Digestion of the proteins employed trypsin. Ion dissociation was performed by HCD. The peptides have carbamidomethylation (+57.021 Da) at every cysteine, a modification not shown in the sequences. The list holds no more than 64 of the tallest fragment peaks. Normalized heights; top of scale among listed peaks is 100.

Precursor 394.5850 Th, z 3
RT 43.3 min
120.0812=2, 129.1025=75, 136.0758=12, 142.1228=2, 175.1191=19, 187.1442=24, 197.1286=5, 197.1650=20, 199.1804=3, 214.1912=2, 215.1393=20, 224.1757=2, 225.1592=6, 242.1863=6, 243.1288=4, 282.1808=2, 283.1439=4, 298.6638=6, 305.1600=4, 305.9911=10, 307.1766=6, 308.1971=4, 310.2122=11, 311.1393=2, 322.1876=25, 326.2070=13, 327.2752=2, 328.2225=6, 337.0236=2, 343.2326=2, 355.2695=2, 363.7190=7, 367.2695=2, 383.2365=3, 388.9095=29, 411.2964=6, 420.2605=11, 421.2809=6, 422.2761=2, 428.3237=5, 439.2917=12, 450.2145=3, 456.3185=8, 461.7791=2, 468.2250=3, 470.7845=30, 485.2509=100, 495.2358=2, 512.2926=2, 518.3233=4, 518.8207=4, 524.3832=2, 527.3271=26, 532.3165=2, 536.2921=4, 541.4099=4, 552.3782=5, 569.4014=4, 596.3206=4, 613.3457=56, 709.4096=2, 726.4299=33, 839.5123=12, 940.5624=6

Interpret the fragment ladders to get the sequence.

The precursor ion (m/z 394.5850, charge 3+) has a neutral mass of 1180.733 Da.

y series | from C-terminus | start H2O + H+ (19.018):
y1 175.1191: +156.1013 = R
y2 322.1876: +147.0685 = F
y3 485.2509: +163.0633 = Y
y4 613.3457: +128.0948 = K
y5 726.4299: +113.0842 = L/I
y6 839.5123: +113.0824 = L/I
y7 940.5624: +101.0501 = T
Mass difference, last y ion to MH+: 241.18 = a gap that could be K + L/I

b series, N-terminal residue first, counted from a proton (1.007):
b2 242.1863: +241.1790 = a gap that could be K + L/I
b3 343.2326: +101.0463 = T
b4 456.3185: +113.0859 = L/I
b5 569.4014: +113.0829 = L/I

Putting the steps together: [241.1790 Da]TLLKYFR. This is not a full sequence. Read L as L or I.

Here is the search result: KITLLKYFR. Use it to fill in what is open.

KI accounts for the 241.1790 gap (calc. 241.179).
Total: 1180.733 Da calculated, 1180.733 Da from the precursor.

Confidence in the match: near certain
Peaks accounted for: immonium F (120.0812), immonium Y (136.0758), y1 (175.1191), internal IT-CO (187.1442), internal IT-H2O (197.1286), a2 (214.1912), internal IT (215.1393), b2-H2O (224.1757), b2-NH3 (225.1592), b2 (242.1863), y3++ (243.1288), internal YF-CO (283.1439), y4-NH3++ (298.6638), y2-NH3 (305.1600), y4++ (307.1766), internal ITL-H2O (310.2122), internal YF (311.1393), y2 (322.1876), b3-NH3 (326.2070), internal ITL (328.2225), b3 (343.2326), internal LLK (355.2695), y5++ (363.7190), precursor-NH3+++ (388.9095), y6++ (420.2605), a4 (428.3237), b4-NH3 (439.2917), b4 (456.3185), y7-H2O++ (461.7791), y3-NH3 (468.2250), y7++ (470.7845), y3 (485.2509), y8-H2O++ (518.3233), y8-H2O++ M+1 (518.8207), y8++ (527.3271), a5 (541.4099), b5-NH3 (552.3782), b5 (569.4014), y4-NH3 (596.3206), y4 (613.3457), y5-NH3 (709.4096), y5 (726.4299), y6 (839.5123), y7 (940.5624)